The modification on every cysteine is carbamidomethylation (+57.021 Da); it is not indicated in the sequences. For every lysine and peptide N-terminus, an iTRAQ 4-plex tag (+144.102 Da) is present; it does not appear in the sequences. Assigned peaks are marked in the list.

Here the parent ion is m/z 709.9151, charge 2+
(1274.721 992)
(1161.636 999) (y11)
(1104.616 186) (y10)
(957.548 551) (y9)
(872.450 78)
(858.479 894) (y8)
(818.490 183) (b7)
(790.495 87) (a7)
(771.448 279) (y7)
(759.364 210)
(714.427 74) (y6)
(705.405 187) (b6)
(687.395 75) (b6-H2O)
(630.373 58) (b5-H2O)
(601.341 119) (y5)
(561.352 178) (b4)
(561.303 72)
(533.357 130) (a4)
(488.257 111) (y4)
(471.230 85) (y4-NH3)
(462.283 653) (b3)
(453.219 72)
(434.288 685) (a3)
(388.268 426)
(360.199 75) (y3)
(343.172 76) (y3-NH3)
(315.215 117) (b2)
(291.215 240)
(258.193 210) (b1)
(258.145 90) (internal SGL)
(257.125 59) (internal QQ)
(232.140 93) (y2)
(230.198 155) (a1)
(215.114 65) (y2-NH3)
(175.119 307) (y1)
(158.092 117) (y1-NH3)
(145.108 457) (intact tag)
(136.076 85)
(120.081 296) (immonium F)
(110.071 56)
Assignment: LGFVSGLIQQGR
Probability: 99%
Lower-ranked matches: none
PTMs: only the fixed ones
Elemental formula: C61[13C]3H107N18[15N]O17
Monoisotopic mass: 1417.8163 Da
Error: -0.5 ppm
Explained intensity: 77%

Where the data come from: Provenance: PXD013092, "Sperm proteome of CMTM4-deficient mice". The analysed material came from Mus musculus. Recorded for this sample: material: sperm; itraq mix: Cmtm4 knockout and wild type. Proteins were digested with trypsin. What were the spectra measured on? Q Exactive.